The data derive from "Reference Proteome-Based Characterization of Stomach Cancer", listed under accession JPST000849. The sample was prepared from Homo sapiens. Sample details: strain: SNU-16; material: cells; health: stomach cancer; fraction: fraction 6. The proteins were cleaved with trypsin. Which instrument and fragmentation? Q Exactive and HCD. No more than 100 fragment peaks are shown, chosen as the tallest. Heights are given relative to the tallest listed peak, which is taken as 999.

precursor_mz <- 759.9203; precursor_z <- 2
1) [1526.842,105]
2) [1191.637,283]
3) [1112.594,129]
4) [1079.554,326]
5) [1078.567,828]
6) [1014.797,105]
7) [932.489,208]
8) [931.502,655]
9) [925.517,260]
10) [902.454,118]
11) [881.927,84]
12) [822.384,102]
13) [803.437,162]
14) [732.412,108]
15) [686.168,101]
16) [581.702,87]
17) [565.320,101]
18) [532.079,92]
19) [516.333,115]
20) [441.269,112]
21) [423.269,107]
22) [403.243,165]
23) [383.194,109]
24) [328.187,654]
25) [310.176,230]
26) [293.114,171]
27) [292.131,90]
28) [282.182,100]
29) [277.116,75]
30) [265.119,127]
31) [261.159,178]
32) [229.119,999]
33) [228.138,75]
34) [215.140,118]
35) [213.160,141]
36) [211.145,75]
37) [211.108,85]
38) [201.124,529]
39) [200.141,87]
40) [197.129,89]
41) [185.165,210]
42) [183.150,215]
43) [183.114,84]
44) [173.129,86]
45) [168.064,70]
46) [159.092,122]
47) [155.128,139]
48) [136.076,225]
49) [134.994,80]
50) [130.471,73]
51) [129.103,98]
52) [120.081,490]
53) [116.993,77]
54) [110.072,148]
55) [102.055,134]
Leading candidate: EVVIFGAASELFTK(+8)
Certainty: 99%
Mass error: +2.6 ppm
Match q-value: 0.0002
Protein match: Hydroxymethylglutaryl-CoA lyase, mitochondrial (HMGCL, P35914)
Position in protein: 123-136
Peak labels:
ion	m/z
a1	102.06
imm F	120.08
y1	155.13
internal VI-28	185.17
a2	201.12
b2-18	211.11
internal VI	213.16
b2	229.12
internal IF	261.16
b3-18	310.18
b3	328.19
y3	403.24
b4-18	423.27
b4	441.27
y4	516.33
y6	732.41
y7	803.44
y9	931.50
y10	1078.57
y11	1191.64